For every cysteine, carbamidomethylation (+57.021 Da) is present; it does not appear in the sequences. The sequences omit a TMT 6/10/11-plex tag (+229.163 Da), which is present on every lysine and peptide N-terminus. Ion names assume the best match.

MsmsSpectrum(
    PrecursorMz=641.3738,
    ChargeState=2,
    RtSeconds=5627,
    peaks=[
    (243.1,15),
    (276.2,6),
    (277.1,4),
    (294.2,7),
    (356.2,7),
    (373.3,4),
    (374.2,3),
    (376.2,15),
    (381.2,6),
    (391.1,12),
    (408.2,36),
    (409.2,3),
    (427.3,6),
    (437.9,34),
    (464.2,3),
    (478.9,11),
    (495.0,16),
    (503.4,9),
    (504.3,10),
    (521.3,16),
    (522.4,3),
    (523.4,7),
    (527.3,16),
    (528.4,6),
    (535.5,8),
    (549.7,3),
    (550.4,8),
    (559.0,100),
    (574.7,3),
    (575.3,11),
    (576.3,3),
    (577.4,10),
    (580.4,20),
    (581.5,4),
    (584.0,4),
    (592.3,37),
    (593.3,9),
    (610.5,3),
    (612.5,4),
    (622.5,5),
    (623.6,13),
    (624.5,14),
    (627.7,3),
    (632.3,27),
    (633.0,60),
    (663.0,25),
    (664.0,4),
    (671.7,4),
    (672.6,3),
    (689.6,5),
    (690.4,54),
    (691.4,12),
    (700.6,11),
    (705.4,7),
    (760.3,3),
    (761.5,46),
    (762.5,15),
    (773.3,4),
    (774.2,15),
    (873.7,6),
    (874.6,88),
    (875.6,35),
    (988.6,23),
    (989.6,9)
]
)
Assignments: 294.2 y_2 +QF | 408.2 y_3 +N | 521.3 y_4 +L | 592.3 y_5 +A | 705.4 y_6 +I | 464.2 b_2 +YA | 577.4 b_3 +L | 690.4 b_4 +I | 761.5 b_5 +A | 874.6 b_6 +L | 988.6 b_7 +N | 276.2 y_2-H2O | 391.1 y_3-NH3 | 504.3 y_4-NH3 | 575.3 y_5-NH3 | 632.3 precursor-H2O(2+) | 409.2 y_3 M+1 | 522.4 y_4 M+1 | 576.3 y_5-NH3 M+1 | 593.3 y_5 M+1 | 691.4 b_4 M+1 | 762.5 b_5 M+1 | 875.6 b_6 M+1 | 989.6 b_7 M+1
Call: YALIALNQF
Probability correct: 0.99
Modified residues: only the fixed ones
Molecular formula: C59[13C]4H97N12[15N]O15
Calculated mass: 1280.7332 Da
Intensity explained: 50%
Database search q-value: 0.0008
Peptide ends: one end was not made by the enzyme

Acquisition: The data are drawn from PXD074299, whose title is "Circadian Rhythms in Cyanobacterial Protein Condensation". The sample under study is from Synechococcus elongatus PCC 7942 = FACHB-805. Conditions of this sample: strain: PCC 7942; time: dusk; extract: insoluble pellet fraction. Digestion protease: trypsin. Peptides were fragmented with CID and the spectra were recorded on Orbitrap Fusion Lumos. Fragments were measured at unit resolution, so match them within 0.5 m/z.